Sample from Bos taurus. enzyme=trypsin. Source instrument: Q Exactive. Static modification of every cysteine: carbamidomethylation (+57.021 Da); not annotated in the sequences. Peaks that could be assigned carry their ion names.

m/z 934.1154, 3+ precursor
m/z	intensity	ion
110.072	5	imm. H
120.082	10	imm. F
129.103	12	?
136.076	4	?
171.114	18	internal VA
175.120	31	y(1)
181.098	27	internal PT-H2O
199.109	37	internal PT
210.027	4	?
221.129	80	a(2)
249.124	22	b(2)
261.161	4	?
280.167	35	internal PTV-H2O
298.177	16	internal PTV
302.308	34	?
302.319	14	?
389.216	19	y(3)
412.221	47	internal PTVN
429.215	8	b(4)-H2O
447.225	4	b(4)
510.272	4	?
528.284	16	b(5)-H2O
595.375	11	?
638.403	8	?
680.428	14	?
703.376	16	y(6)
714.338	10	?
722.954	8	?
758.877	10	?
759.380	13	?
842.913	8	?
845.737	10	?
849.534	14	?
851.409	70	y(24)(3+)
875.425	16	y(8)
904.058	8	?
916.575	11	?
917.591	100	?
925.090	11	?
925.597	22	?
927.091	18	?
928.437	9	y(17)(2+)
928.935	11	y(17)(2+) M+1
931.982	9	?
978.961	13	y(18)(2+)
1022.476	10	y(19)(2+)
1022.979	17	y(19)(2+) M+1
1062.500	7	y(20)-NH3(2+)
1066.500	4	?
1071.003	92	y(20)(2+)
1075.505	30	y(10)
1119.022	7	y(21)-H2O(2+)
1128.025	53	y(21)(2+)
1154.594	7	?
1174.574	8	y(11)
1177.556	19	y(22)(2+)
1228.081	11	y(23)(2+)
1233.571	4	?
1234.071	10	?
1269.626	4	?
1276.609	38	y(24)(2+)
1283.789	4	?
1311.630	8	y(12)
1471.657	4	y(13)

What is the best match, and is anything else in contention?
TFPTVNPSTGDVICHVAEGDKADVDR
ID confidence: 0.99